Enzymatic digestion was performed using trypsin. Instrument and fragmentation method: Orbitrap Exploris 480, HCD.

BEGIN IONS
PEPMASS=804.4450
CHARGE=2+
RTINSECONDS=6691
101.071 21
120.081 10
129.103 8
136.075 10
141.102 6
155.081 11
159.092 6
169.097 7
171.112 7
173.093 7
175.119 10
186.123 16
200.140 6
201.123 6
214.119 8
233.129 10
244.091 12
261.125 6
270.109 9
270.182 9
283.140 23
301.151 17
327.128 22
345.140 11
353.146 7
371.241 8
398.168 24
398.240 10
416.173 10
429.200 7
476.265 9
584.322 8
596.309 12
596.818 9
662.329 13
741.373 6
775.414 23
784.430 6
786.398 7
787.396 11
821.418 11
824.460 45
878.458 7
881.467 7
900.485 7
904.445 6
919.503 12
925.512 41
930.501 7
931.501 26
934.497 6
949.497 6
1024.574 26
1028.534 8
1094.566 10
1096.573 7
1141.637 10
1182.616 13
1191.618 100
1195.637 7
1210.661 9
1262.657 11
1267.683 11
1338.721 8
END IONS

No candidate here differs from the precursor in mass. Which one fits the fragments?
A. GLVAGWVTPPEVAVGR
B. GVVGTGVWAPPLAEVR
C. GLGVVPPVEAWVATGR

A
b and y ions matched in the spectrum: 12 for A, 1 for B and 3 for C.

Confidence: 99%
Annotated peaks:
imm(W): 159.092
b2: 171.112
y1: 175.119
b3: 270.182
b5: 398.240
b6: 584.322
b8: 784.430
y8: 824.460
y9: 925.512
y10: 1024.574
y11: 1210.661
y12: 1267.683
y13: 1338.721
Likely interfering peptide: GDATAPYGVIADVMAR (2+, m/z 803.90): b3 244.091, b4 345.140, y4 476.265, y6 662.329, y7 775.414, y9 931.501, y10 1094.566, y11 1191.618, y12 1262.657